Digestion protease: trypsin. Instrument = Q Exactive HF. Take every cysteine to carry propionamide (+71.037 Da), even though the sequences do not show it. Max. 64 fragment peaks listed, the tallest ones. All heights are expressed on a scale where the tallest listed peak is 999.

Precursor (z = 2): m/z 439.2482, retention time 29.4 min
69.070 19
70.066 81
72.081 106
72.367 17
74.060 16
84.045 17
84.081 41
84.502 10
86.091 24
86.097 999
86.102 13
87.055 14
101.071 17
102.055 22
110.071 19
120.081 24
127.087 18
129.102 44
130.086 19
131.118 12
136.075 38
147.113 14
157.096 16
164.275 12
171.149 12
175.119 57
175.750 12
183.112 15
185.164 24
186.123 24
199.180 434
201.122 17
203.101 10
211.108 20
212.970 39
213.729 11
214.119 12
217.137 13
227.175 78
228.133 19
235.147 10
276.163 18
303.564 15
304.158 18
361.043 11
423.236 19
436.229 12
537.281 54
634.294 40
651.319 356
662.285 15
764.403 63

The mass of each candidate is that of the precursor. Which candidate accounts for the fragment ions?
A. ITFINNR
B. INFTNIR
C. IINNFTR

Selected: C, IINNFTR. b and y ions that find a matching peak: 2 for A, 3 for B and 7 for C.

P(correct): 99%
Peak identities:
- 86.097: imm L/I
- 199.180: a_2
- 651.319: y_5
- 227.175: b_2
- 764.403: y_6
- 175.119: y_1
- 537.281: y_4
- 634.294: y_5-NH3
- 120.081: imm F
- 423.236: y_3
- 228.133: int IN
- 276.163: y_2
- 74.060: imm T
- 87.055: imm N